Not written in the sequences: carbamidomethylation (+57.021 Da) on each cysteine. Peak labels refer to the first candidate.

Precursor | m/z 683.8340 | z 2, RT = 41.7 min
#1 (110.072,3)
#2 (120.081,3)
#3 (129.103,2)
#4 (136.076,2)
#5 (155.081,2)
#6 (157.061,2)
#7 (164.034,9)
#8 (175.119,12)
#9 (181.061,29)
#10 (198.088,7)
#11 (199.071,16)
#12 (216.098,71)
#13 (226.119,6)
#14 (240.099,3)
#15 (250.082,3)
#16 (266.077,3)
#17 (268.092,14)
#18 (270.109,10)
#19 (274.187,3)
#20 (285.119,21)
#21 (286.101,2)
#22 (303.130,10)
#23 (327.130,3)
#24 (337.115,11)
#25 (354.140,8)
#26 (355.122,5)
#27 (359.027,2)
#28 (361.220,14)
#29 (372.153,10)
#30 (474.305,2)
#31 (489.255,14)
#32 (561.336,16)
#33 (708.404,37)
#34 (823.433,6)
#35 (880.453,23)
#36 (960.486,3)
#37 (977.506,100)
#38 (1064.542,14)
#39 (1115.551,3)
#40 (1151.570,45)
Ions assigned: y(1) = 175.119 | y(2) = 274.187 | y(3) = 361.220 | y(4) = 474.305 | y(5) = 561.336 | y(6) = 708.404 | y(7) = 823.433 | y(8) = 880.453 | y(9) = 977.506 | y(9)++ = 489.255 | y(10) = 1064.542 | y(11) = 1151.570 | b(2) = 216.098 | b(3) = 303.130 | y(9)-NH3 = 960.486 | b(2)-H2O = 198.088 | b(2)-NH3 = 199.071 | b(3)-H2O = 285.119 | b(3)-NH3 = 286.101 | b(4)-H2O = 372.153 | PG internal = 155.081 | PGD internal = 270.109 | imm(F) = 120.081
Best candidate: SQSSPGDFSISVR - confident
Modifications: none
Precursor error: +0.7 ppm
Cleavages seen: 11 of 12
Protein match: GRB2-related adapter protein 2 (GRAP2, O75791)
Organism: Homo sapiens
Neutral mass: 1365.653 Da
Order not fixed by the main ion series: S1-Q2

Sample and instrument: The material is from Homo sapiens. Fragmented using HCD.